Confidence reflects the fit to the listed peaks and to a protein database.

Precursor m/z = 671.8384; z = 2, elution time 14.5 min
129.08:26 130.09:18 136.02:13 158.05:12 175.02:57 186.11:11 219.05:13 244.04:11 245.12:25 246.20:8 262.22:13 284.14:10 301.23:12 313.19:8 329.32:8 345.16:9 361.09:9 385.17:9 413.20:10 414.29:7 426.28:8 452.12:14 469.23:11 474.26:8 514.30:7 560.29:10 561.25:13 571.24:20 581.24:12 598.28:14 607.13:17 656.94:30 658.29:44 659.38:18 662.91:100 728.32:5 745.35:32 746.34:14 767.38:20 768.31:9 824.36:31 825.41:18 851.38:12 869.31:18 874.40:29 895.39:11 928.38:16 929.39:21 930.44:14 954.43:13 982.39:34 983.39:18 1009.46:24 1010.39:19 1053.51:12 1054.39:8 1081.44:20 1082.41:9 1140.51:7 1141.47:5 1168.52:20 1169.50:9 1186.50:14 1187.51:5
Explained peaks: y1 175.02, y2 262.22, y3 361.09, y4 474.26, y5 561.25, y6 658.29, y7 745.35, y8 874.40, b4 313.19, b5 469.23, b6 598.28, b9 869.31, b10 982.39, b11 1081.44, b12 1168.52, y1-NH3 158.05, y2-H2O 244.04, y7-NH3 728.32, b5-NH3 452.12, b6-NH3 581.24, b9-H2O 851.38, b9-H2O++ 426.28, a10 954.43, a11 1053.51, a12 1140.51, parent-H2O++ 662.91, y6 isotope 659.38, y7 isotope 746.34, b10 isotope 983.39, b11 isotope 1082.41, b12 isotope 1169.50
Interpretation: (pyro)-QGSGRESPSLVSR
Probability correct: 99%
Chemical formula: C54H91N19O21; Backbone bonds with an ion: 9 of 12; Source protein: Ataxin-2-like protein (Atxn2l, Q7TQH0); Protein's organism: Mus musculus; Precursor neutral mass: 1341.662 Da; Residues the ladder does not order: Q1-G4

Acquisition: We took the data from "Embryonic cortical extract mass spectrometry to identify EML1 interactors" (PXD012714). The specimen is from Mus musculus. The peptides come from proteins digested with trypsin. Acquired on Orbitrap Fusion with HCD. Fragment m/z values are accurate only to about 0.5.